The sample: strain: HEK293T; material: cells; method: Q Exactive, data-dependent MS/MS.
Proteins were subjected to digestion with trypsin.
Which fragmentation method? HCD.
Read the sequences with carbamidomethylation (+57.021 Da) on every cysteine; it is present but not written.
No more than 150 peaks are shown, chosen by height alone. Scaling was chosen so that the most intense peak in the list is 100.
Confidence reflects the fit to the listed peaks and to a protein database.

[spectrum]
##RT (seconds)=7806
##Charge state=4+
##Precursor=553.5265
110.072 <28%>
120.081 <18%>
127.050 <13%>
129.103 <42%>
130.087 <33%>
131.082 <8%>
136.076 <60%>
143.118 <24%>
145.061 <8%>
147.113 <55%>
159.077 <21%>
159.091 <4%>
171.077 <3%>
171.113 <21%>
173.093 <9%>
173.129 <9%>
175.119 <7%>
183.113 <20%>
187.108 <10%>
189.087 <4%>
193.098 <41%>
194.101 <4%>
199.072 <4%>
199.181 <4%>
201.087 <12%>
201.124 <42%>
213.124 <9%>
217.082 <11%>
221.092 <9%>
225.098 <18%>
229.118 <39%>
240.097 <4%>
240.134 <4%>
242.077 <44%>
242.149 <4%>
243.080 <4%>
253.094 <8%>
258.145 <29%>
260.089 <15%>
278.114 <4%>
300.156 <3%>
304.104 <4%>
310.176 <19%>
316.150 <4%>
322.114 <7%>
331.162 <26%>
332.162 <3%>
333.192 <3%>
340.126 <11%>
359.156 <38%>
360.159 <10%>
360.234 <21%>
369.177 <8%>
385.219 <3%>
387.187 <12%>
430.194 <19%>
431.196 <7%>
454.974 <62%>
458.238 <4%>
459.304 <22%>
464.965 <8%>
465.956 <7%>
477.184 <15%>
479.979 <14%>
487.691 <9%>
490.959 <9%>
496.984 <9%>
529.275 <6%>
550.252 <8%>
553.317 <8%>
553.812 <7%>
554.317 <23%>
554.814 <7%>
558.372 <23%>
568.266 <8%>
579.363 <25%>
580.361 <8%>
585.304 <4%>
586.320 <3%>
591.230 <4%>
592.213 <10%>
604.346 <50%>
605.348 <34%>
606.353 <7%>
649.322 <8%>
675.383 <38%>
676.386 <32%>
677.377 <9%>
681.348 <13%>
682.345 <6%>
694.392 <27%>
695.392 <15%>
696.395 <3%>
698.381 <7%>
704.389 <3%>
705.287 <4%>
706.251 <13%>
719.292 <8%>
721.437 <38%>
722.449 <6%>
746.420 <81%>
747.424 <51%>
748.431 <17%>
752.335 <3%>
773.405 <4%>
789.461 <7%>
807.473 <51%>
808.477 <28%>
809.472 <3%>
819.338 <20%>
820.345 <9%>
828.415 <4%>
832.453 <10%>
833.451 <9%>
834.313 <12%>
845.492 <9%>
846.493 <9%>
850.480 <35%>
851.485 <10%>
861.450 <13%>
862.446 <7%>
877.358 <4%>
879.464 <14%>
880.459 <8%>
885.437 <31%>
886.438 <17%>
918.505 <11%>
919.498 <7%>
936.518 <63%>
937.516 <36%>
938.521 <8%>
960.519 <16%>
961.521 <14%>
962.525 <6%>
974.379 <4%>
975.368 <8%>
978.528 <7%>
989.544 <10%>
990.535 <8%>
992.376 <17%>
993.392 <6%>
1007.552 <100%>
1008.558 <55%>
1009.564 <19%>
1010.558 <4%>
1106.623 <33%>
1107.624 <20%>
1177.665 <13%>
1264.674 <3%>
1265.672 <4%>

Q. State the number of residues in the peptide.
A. 19 residues in total.

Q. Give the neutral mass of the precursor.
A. 2210.077 Da, obtained as 4 × (m/z − 1.00728).

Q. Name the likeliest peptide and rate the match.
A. IDSHHDNQSAVAELDRLYK - 99%

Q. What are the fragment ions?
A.
110.072,imm(H)
129.103,y1-H2O
130.087,y1-NH3
136.076,imm(Y)
147.113,y1
201.124,a2
229.118,b2
242.149,int(AVA)
300.156,int(VAE)
310.176,y2
316.150,b3
322.114,int(DSH-H2O)
340.126,int(DSH)
385.219,int(LDR)
477.184,int(DSHH)
579.363,y4
580.361,y4 isotope
694.392,y5
695.392,y5 isotope
696.395,y5 2nd isotope
789.461,y6-H2O
807.473,y6
808.477,y6 isotope
819.338,b7
820.345,b7 isotope
918.505,y7-H2O
936.518,y7
937.516,y7 isotope
938.521,y7 2nd isotope
989.544,y8-H2O
990.535,y8-NH3
1007.552,y8
1008.558,y8 isotope
1009.564,y8 2nd isotope
1010.558,y8 3rd isotope
1106.623,y9
1107.624,y9 isotope
1177.665,y10
Another precursor seems to contribute: TGVEYVVGRK (2+), giving b2 159.077, b3 258.145, y3 360.234, b4 387.187, y4 459.304, b5 550.252, y5 558.372, b6 649.322, y6 721.437, y7 850.480